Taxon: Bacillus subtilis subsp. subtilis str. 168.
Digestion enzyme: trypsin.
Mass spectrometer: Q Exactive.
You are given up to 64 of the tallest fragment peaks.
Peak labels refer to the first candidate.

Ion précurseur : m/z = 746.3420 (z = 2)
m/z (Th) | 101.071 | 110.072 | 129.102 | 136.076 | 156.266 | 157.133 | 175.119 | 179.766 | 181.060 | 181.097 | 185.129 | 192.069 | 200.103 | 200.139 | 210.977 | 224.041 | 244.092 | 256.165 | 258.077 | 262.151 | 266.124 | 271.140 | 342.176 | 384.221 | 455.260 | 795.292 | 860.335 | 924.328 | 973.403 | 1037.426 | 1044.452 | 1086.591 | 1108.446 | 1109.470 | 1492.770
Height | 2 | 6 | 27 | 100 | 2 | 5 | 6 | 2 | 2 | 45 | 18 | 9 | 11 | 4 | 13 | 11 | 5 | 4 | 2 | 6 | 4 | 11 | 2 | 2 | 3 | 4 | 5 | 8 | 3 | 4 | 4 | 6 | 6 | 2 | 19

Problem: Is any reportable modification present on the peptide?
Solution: Yes. Modification(s): oxidation on M11.

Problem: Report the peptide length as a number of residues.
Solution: 13 residues in total.

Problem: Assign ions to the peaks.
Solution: 185.129 [b2], 924.328 [y7], 175.119 [y1], 1108.446 [y9], 157.133 [a2], 860.335 [y7-CH4SO], 1037.426 [y8], 795.292 [y6], 1044.452 [y9-CH4SO], 256.165 [b3], 455.260 [b5], 101.071 [imm(Q)], 384.221 [b4]

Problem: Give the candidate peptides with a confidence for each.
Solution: LAAQAIENDDM[Oxidation]ER, 99%

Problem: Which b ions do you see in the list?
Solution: b2, b3, b4 and b5.

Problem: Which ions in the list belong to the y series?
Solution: y1, y6, y7, y8 and y9.

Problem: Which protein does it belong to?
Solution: Flagellar secretion chaperone FliS (fliS, P39739), residues 37 to 49.

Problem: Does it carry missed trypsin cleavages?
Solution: The peptide contains none.